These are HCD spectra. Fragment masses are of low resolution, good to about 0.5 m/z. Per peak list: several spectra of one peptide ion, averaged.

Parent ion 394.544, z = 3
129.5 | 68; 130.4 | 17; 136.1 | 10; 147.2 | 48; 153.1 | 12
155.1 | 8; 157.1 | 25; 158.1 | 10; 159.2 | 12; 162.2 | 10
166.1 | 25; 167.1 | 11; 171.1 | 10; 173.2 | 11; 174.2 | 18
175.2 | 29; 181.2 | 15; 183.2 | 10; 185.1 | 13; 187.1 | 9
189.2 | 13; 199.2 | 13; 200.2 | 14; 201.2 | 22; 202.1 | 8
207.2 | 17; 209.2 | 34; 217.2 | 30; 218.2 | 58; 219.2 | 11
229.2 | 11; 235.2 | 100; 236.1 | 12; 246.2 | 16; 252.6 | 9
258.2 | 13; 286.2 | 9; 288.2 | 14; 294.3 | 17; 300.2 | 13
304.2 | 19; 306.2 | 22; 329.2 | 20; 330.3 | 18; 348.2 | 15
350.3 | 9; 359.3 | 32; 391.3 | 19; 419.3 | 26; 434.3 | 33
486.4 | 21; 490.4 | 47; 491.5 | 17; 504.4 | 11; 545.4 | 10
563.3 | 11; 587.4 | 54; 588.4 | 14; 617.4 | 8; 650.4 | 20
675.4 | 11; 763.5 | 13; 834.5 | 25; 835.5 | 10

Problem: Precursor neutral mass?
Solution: First m/z − 1.00728, then × 3: 1180.610 Da.

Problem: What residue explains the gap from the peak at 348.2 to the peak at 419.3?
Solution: The gap equals 71.1 and corresponds to alanine (A), which has a residue mass of 71.0.

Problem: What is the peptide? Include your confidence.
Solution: LPHALSESEAK - very high, 99%

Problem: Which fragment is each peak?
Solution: 147.2 [y1], 183.2 [a2], 200.2 [y2-H2O], 218.2 [y2], 329.2 [y3-H2O], 348.2 [b3], 391.3 [a4], 419.3 [b4], 434.3 [y4], 486.4 [y9++], 563.3 [y5], 650.4 [y6], 763.5 [y7], 834.5 [y8]

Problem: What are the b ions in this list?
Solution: b3 and b4.

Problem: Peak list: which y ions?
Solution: y1, y2, y4, y5, y6, y7, y8 and y9.

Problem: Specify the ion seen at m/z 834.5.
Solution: At m/z 834.5: y8, corresponding to the last 8 residues (ALSESEAK), charge 1+.